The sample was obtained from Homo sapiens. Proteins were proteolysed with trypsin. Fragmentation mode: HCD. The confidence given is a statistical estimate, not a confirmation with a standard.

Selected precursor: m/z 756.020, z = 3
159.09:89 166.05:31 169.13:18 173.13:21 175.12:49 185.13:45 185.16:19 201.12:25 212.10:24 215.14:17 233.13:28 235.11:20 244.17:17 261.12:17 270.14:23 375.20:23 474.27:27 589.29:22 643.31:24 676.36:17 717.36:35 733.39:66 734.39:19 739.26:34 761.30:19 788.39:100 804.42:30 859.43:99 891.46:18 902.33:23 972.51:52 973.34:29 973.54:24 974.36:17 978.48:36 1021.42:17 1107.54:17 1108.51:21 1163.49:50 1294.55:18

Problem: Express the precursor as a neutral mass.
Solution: Result 2265.038 Da; calc: (m/z − 1.00728) × 3.

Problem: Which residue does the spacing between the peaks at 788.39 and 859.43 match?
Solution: The spacing comes out at 71.04. That corresponds to alanine (A), residue mass 71.04.

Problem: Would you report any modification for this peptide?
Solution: Yes, the peptide carries deamidation on Q20.

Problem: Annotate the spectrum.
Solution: y1 +R = 175.12, y3 +AQ(deam) = 375.20, y4 +V = 474.27, y5 +D = 589.29, y6 +Q = 717.36, y7 +A = 788.39, y8 +A = 859.43, y9 +L = 972.51, b7 = 761.30, b9 +PY = 1021.42, b11 +AA = 1163.49, b12 +M = 1294.55, int(LA) = 185.13, int(PY-28) = 233.13, int(YA) = 235.11, int(PY) = 261.12

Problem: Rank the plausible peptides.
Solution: ADRDESSPYAAMLAAQDVAQ(deam)R (0.99)